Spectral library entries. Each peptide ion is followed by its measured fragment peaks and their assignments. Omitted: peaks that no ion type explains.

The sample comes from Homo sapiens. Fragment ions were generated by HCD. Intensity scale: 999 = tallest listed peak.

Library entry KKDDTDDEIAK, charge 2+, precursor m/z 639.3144
101.11 110 a1
102.06 98 immonium E
129.10 999 y1-H2O
130.09 198 y1-NH3
147.11 396 y1
200.14 123 y2-H2O
218.15 391 y2
240.17 35 b2-NH3
257.20 102 b2
331.23 89 y3
372.22 39 b3
460.27 92 y4
474.20 57 b8++
575.27 100 y10++
630.81 109 precursor-NH3++
703.33 61 b6
791.37 105 y7
818.36 68 b7
906.41 96 y8
930.37 38 b8-NH3
947.39 144 b8
1021.43 378 y9
1131.51 95 b10
1149.53 170 y10
Probability correct: 99%

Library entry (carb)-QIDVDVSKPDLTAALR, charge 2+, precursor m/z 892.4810
101.07 75 immonium Q
144.08 76 a1
172.07 883 b1
175.12 238 y1
201.12 60 internal ID-CO
216.13 82 internal SK
229.12 54 internal ID
285.16 243 b2
288.20 46 y2
330.13 58 internal DVD
383.15 233 b3-NH3
400.18 504 b3
429.20 38 internal DVDV
430.28 40 y4
443.21 189 internal IDVD
471.26 43 a4
482.22 81 b4-NH3
492.79 39 y9++
499.25 311 b4
531.33 52 y5
585.84 139 y11++
597.25 84 b5-NH3
614.28 216 b5
643.36 134 y12++
644.41 181 y6
692.89 273 y13++
696.32 37 b6-NH3
713.35 86 b6
750.41 147 y14++
800.38 66 b7
806.95 259 y15++
856.49 999 y8
883.47 90 precursor-H2O++
883.97 626 precursor-NH3++
984.58 225 y9
1071.62 566 y10
1170.68 178 y11
1285.71 364 y12
1384.78 79 y13
1499.81 120 y14
Probability correct: 99%